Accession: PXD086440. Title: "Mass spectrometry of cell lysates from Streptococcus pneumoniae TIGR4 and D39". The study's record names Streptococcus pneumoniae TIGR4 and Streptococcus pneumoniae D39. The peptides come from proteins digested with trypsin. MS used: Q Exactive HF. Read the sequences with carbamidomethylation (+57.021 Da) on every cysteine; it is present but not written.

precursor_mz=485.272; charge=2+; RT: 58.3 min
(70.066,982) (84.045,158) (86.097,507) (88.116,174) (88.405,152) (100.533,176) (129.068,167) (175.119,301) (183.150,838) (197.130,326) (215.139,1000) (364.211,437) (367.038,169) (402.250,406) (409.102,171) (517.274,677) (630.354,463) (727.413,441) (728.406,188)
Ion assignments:
70.07  imm. P
84.05  imm. E-H2O
86.10  imm. L/I
175.12  y1
215.14  a2
364.21  y6++
402.25  y3
517.27  y4
630.35  y5
727.41  y6
Best match: ELPIDNIR
Est. probability: 99%
Also possible: none found
PTMs: none; Chemical formula: C42H72N12O14; Bonds covered: 5 of 7; Species: Streptococcus pneumoniae